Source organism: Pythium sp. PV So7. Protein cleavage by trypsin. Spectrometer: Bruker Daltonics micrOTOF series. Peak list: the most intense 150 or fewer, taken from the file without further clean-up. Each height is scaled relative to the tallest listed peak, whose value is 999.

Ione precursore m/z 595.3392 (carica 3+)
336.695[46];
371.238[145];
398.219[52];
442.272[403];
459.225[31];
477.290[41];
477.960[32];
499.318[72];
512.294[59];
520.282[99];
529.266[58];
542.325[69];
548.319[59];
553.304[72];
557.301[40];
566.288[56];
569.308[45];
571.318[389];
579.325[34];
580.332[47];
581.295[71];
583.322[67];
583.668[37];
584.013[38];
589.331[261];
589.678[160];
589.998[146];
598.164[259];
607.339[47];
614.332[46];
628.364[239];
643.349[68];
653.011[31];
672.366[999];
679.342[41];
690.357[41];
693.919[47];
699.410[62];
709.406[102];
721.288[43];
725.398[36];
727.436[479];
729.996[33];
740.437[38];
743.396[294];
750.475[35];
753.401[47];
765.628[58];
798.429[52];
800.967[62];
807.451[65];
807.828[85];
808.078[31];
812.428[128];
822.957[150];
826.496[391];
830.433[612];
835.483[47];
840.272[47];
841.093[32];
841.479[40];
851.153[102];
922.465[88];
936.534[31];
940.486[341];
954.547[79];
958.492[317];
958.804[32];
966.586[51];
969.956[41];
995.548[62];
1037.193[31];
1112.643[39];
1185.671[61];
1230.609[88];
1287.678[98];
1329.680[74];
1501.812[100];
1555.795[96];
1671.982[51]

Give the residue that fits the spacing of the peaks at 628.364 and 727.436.
The residue mass of valine (V) is 99.068, which matches the gap of 99.072.

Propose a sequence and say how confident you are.
GKSILEVVQSATEAPVR
Chance of being right: 0.99

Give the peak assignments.
y3 371.24; y4 442.27; b5 499.32; b10-H2O^2 512.29; y10-H2O^2 520.28; y5-H2O 553.30; y5 571.32; p-H2O^3 589.33; b12^2 607.34; b6 628.36; y12^2 643.35; y6 672.37; y7-H2O 725.40; b7 727.44; y7 743.40; y8-H2O 812.43; b8 826.50; y8 830.43; b9-H2O 936.53; y9-H2O 940.49; b9 954.55; y9 958.49; b11 1112.64

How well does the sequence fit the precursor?
Calculated m/z: 595.3353; error: +6.6 ppm.

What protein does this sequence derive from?
Superoxide dismutase (P43SY_007934, A0AAD5QAV2, Pythium insidiosum), residues 53 to 69.

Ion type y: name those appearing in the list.
y3, y4, y5, y6, y7, y8, y9 and y12.

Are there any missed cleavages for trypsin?
The count is 1, after K2.